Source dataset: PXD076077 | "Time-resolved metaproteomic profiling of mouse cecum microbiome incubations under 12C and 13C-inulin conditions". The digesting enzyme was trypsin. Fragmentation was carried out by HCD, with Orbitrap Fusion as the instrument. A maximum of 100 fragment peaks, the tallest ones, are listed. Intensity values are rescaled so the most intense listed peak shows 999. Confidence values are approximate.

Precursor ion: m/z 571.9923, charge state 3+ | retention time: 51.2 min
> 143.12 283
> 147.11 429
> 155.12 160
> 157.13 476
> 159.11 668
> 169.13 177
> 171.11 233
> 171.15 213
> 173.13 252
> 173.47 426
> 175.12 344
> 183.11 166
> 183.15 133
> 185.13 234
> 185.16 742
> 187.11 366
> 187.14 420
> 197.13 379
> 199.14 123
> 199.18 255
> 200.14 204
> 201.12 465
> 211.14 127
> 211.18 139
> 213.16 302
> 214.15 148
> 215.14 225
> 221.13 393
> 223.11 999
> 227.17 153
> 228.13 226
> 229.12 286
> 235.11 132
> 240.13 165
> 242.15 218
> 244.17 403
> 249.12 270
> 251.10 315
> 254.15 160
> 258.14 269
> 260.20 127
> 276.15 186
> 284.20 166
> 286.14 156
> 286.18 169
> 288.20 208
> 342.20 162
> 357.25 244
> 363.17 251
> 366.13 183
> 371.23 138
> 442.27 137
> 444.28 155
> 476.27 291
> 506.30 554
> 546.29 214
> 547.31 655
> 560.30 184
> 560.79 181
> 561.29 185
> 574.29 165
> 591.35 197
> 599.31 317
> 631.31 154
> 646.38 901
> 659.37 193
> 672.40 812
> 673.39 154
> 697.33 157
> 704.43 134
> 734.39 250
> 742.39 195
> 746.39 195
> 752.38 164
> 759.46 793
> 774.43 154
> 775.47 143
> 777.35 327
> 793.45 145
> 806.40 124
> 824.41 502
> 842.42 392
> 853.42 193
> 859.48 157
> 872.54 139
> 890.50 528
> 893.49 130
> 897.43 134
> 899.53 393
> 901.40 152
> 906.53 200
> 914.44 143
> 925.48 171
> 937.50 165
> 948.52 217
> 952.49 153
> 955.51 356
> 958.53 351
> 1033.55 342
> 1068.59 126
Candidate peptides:
  VPTPTGSTTILVATVEK (0.99)
Theoretical neutral mass: 1712.9560 Da; Precursor mass error: -0.6 ppm; Intensity explained: 22%; Stretches of unproven order: V1-P2, T3-T9, T14-V15
Labelled peaks:
- 147.11: y1 +K
- 276.15: y2 +E
- 476.27: y4 +TV
- 547.31: y5 +A
- 646.38: y6 +V
- 759.46: y7 +L
- 872.54: y8 +I
- 197.13: b2 +VP
- 842.42: b9
- 955.51: b10 +I
- 1068.59: b11 +L
- 258.14: y2-H2O
- 371.23: y7-H2O^2+
- 824.41: b9-H2O
- 937.50: b10-H2O
- 169.13: a2
- 284.20: internal LVA